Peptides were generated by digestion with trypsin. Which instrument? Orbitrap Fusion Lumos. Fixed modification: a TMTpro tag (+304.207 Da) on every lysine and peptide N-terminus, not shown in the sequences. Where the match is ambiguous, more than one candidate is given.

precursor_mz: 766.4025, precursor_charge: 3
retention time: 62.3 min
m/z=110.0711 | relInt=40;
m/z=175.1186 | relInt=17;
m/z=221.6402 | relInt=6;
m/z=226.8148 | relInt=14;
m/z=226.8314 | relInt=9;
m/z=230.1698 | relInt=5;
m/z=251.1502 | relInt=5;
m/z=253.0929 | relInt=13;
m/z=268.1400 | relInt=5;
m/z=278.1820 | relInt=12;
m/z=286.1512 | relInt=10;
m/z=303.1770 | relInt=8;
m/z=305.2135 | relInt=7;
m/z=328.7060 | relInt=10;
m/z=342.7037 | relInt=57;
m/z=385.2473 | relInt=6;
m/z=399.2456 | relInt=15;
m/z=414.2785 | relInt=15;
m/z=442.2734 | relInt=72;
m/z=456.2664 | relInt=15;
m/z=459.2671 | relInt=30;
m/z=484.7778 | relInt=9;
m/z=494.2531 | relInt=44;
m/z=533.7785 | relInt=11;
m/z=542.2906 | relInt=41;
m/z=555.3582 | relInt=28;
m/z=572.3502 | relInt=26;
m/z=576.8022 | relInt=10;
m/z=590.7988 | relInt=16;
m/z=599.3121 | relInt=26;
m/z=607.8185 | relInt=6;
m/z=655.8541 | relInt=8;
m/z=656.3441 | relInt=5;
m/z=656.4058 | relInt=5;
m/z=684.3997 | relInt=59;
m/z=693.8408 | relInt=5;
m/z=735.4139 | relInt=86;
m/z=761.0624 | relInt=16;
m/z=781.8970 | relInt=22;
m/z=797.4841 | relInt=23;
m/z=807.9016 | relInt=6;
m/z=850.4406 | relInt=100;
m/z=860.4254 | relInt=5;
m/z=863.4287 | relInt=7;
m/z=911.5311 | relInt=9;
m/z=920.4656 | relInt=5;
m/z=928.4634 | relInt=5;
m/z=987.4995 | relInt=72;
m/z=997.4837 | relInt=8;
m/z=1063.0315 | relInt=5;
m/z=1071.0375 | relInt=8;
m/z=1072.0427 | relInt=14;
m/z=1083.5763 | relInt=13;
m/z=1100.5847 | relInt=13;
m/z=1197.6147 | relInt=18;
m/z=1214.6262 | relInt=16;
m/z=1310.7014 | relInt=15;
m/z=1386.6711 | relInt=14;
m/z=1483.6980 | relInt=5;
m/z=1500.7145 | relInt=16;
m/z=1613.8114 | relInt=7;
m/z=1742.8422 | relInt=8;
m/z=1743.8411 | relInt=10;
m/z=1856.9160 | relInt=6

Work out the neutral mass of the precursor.
2296.186 Da [(m/z − 1.00728) × 3].

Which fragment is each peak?
110.07	H immonium
175.12	y1
221.64	b1++
251.15	internal-LH
253.09	internal-HD
278.18	b2++
286.15	y2-NH3
303.18	y2
305.21	intact tag
342.70	b3++
399.25	b4++
414.28	a1
442.27	b1
456.27	b5++
459.27	y4
484.78	b6++
494.25	y8++
533.78	b7-NH3++
542.29	b7++
555.36	b2
572.35	y5
590.80	b8-NH3++
599.31	b8++
607.82	y10++
655.85	b9++
656.41	a3
684.40	b3
693.84	y12++
735.41	y6
781.90	b11++
797.48	b4
850.44	y7
863.43	b12++
911.53	b5
928.46	y16++
987.50	y8
1083.58	b7
1100.58	y9
1197.61	b8
1214.63	y10
1310.70	b9
1386.67	y12
1483.70	y13-NH3
1500.71	y13
1613.81	y14
1742.84	y15
1743.84	y15 13C

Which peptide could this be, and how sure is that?
- HIEINGDNLHDYLGVQR	99%

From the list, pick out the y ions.
y1, y2, y4, y5, y6, y7, y8, y9, y10, y12, y13, y14, y15 and y16.